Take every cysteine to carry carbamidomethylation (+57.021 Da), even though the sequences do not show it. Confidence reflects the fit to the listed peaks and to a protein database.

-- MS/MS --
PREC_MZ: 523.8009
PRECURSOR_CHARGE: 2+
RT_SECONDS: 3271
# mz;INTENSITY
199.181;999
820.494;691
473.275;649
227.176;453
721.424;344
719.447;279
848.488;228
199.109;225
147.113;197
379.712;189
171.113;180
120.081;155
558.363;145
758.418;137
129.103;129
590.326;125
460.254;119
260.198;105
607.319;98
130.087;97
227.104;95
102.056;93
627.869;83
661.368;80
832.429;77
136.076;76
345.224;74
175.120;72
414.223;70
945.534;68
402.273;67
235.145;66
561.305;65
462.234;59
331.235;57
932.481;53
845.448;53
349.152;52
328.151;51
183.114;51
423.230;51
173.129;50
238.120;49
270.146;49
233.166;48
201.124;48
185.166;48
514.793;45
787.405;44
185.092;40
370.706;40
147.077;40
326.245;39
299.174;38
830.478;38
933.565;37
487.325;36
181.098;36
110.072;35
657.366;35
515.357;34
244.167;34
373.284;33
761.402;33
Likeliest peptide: TPEGFLAALK (99%)
Mods: none
Monoisotopic mass: 1045.5808 Da
Intensity explained: 34%
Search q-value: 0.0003
Source protein: Extracellular solute-binding protein (KB449_06045, A0ABT6TDU5)
Position in protein: 234-243
Order not shown by the fragments: G4-F5
Explained peaks: 147.113 y1, 260.198 y2, 331.235 y3, 402.273 y4, 515.357 y5, 719.447 y7, 848.488 y8, 473.275 y9^2+, 199.109 b2, 328.151 b3, 787.405 b8, 129.103 y1-H2O, 130.087 y1-NH3, 830.478 y8-H2O, 181.098 b2-H2O, 171.113 a2, 514.793 parent-H2O^2+, 102.056 imm(E), 120.081 imm(F)

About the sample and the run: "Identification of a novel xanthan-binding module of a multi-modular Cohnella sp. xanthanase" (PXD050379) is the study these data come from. Sample species: Cohnella sp. Sample details: strain: 56 VKM B-36720; genome: JAZDQE000000000; material: culture supernatant (secretome); extract: in-gel tryptic digest. For digestion, trypsin was used. The peptide ions were fragmented by HCD; the mass spectrometer was Q Exactive HF.